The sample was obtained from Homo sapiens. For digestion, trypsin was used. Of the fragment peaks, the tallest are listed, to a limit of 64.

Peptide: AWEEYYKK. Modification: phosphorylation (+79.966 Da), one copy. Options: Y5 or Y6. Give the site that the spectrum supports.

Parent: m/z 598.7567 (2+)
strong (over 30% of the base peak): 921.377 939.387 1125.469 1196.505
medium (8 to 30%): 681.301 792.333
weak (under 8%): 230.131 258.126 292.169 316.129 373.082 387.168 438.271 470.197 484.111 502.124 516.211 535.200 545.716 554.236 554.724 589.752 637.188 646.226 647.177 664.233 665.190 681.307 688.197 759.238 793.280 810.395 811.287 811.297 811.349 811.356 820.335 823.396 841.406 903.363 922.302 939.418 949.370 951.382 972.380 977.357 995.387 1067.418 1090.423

AWEEY(ph)YKK, with Y5 as the site. The signal assigned to y3 at 438.271 and b5 at 759.238 is compatible with Y5 and not with Y6.

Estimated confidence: 0.99
Annotation:
y3	438.27
y4	681.30
y6	939.39
y6++	470.20
y7	1125.47
b2	258.13
b3	387.17
b4	516.21
b5	759.24
b6	922.30
y5-H2O	792.33
y6-H2O	921.38
y7-H2O++	554.24
y7-NH3++	554.72
a2	230.13
prec-H2O++	589.75
prec	1196.51
internal WE	316.13
internal EY(ph)	373.08
internal EEY(ph)-H2O	484.11
internal EEY(ph)	502.12
internal Y(ph)YK	535.20
internal EEY(ph)Y	665.19